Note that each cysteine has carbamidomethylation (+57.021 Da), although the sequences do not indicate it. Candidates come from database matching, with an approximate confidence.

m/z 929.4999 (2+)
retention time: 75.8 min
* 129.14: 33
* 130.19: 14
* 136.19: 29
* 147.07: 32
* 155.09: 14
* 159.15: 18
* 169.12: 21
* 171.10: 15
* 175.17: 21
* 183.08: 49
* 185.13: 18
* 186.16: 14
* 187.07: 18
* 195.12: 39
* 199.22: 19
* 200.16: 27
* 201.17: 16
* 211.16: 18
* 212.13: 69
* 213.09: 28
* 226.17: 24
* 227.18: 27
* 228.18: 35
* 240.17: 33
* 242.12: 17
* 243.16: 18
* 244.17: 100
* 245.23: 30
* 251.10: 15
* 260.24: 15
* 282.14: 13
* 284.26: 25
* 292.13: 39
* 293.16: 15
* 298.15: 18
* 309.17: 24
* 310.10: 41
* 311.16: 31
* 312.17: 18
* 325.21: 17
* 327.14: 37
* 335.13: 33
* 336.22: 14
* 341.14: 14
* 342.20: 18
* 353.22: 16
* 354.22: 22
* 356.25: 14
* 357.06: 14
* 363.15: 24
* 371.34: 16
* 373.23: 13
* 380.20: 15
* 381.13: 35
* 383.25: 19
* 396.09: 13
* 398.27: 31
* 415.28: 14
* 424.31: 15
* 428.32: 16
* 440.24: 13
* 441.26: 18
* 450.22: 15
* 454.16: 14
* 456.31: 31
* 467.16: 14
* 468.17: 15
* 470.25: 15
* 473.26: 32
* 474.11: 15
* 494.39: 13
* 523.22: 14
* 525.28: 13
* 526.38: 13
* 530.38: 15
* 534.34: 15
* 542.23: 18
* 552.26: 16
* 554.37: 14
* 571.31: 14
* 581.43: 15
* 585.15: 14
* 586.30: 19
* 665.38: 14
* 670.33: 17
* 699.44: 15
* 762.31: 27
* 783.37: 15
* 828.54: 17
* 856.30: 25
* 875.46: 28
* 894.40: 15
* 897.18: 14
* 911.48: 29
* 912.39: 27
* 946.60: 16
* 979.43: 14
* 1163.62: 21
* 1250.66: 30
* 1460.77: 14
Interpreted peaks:
212.13,b2
310.10,b3-NH3
195.12,b2-NH3
327.14,b3
381.13,b4-NH3
129.14,y1-H2O
147.07,y1
473.26,y4
398.27,b4
456.31,y4-NH3
1250.66,y11
309.17,b3-H2O
1163.62,y10
586.30,y5
342.20,y3-NH3
243.16,y2-NH3
828.54,y7
699.44,y6
260.24,y2
380.20,b4-H2O
467.16,a5
1460.77,y13
Candidate: NPDAPISSTFELINVIK (confidence 0.99)
Cleavages seen: 11 of 16 | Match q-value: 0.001 | From protein: Receptor-type tyrosine-protein phosphatase gamma (PTPRG, P23470) | Residues: 1321-1337 | Protein's organism: Homo sapiens | Peptide ends: one end was not made by the enzyme | Order taken from the database: N1-P2, P5-I6, S8-F10, N14-V15

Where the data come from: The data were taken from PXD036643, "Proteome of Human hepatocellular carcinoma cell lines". Taxonomy: Homo sapiens. Recorded for this sample: run type: fraction series; strain: HCCLM3; material: cultured cells; health: hepatocellular carcinoma; medium: DMEM with 10% fetal bovine serum; extract: whole-cell lysate tryptic peptides, high-pH reversed-phase fractionated; fraction: 6. Protease used: trypsin. The spectra come from Q Exactive HF, and fragmentation was by HCD. Fragments were measured at unit resolution, so match them within 0.5 m/z.